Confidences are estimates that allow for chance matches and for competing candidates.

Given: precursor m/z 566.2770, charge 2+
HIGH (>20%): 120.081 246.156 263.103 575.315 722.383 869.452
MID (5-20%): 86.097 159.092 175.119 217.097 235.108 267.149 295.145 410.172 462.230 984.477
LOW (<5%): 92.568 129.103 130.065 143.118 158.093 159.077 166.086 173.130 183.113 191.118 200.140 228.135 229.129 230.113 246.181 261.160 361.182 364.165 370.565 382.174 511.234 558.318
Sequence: FDFFLTDAR
Confidence: confident
Calculated monoisotopic mass: 1130.5397 Da
Explained intensity: 88%
From protein: Ribosomal L1 domain-containing protein 1 (RSL1D1, O76021)
Organism: Homo sapiens
Fragment assignments: [(86.097, "immonium L/I"), (120.081, "immonium F"), (158.093, "y1-NH3"), (175.119, "y1"), (229.129, "y2-NH3"), (235.108, "a2"), (246.156, "y2"), (261.160, "internal FL"), (263.103, "b2"), (267.149, "internal FF-CO"), (295.145, "internal FF"), (361.182, "y3"), (382.174, "a3"), (410.172, "b3"), (462.230, "y4"), (575.315, "y5"), (722.383, "y6"), (869.452, "y7"), (984.477, "y8")]

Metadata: The sample derives from Homo sapiens. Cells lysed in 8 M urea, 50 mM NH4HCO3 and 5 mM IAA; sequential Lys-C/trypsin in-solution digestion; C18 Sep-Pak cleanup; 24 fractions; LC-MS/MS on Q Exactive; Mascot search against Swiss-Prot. Sample details: run type: fraction series; strain: Hep3B; material: cells; health: hepatocellular carcinoma; method: Q Exactive, data-dependent LC-MS/MS; fraction: fraction 12. MS2 fragmentation method: HCD.